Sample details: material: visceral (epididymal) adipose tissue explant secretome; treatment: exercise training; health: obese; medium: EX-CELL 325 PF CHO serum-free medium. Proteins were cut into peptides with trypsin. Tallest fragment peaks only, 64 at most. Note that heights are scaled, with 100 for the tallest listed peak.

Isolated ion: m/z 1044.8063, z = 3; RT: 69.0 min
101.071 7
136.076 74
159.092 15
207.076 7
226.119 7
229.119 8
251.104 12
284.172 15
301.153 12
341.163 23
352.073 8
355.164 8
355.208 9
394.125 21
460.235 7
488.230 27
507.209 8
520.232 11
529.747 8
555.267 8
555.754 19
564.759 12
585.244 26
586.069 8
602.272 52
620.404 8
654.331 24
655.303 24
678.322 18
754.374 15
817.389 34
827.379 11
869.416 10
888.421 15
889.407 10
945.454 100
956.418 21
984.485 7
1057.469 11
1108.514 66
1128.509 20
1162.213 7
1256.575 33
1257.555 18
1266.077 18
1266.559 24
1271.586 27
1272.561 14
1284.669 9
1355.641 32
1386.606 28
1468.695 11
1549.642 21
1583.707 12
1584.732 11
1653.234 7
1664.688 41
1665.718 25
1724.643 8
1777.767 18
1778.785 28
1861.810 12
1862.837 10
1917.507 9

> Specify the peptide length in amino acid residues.
A total of 27 residues.

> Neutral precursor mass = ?
(m/z − 1.00728) × 3 = 3131.397 Da.

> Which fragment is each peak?
945.45 -> y9, 136.08 -> Y immonium, 1108.51 -> y10, 602.27 -> b5, 1664.69 -> y14, 817.39 -> y7, 1256.58 -> b11, 1355.64 -> b12, 1386.61 -> y12, 1778.79 -> y15 13C, 488.23 -> b4, 1271.59 -> y11, 585.24 -> b5-NH3, 655.30 -> int PQETAQ, 654.33 -> y6, 341.16 -> b3, 956.42 -> b8, 394.13 -> int DYD, 1549.64 -> y13, 1128.51 -> b10, 1266.08 -> y22 2+, 1257.56 -> y22-NH3 2+, 1777.77 -> y15, 284.17 -> y2, 159.09 -> W immonium, 888.42 -> y8, 1861.81 -> b16, 1057.47 -> b9, 827.38 -> b7, 1468.70 -> b13, 889.41 -> y15 2+, 355.21 -> y3, 507.21 -> int LDYD, 229.12 -> int LD, 226.12 -> int PQ, 101.07 -> Q immonium, 460.24 -> a4

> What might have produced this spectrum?
PGWFNPQETAQVLDYDYYGAYGNQAHK (prob. 99%)

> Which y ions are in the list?
y2, y3, y6, y7, y8, y9, y10, y11, y12, y13, y14, y15 and y22.

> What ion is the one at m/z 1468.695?
m/z 1468.695 is due to b13, that is, the first 13 residues (PGWFNPQETAQVL), charge 1+.